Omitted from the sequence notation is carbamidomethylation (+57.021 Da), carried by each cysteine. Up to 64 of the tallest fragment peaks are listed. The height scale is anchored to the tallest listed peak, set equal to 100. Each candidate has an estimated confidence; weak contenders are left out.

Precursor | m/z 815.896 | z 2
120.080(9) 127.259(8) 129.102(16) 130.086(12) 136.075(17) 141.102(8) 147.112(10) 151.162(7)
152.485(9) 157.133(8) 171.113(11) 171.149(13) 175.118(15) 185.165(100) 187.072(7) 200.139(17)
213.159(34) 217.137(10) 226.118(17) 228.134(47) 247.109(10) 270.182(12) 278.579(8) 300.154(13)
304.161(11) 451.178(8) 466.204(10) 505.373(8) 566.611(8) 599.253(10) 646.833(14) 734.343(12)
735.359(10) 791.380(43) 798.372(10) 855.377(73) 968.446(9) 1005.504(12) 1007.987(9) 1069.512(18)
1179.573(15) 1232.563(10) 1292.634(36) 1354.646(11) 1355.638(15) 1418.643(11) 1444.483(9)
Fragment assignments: 175.12 [y_1 +R] | 599.25 [y_5] | 798.37 [y_7 +QA] | 855.38 [y_8 +G] | 968.45 [y_9 +I] | 1069.51 [y_10 +T] | 1232.56 [y_11 +Y] | 1418.64 [y_13 +GE] | 213.16 [b_2 +VI] | 270.18 [b_3 +G] | 791.38 [y_8-CH4SO] | 1005.50 [y_10-CH4SO] | 1354.65 [y_13-CH4SO] | 1292.63 [b_13-NH3] | 185.17 [a_2] | 171.11 [internal IG] | 187.07 [internal GE] | 300.15 [internal IGE] | 136.08 [Imm-Y] | 1355.64 [y_13-CH4SO iso1]
Candidate sequences: {"VIGEYTIGQAYGGM(ox)R": "99%"}
Modified residues: oxidation on M14
Elemental formula: C71H111N19O23S
Calculated mass: 1629.7821 Da
Matched intensity: 59%
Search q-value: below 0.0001

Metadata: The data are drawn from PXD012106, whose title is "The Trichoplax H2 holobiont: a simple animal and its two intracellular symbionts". The sample is from Trichoplax sp. H2. Protein digestion was performed with trypsin. Fragmentation: HCD; instrument: Q Exactive.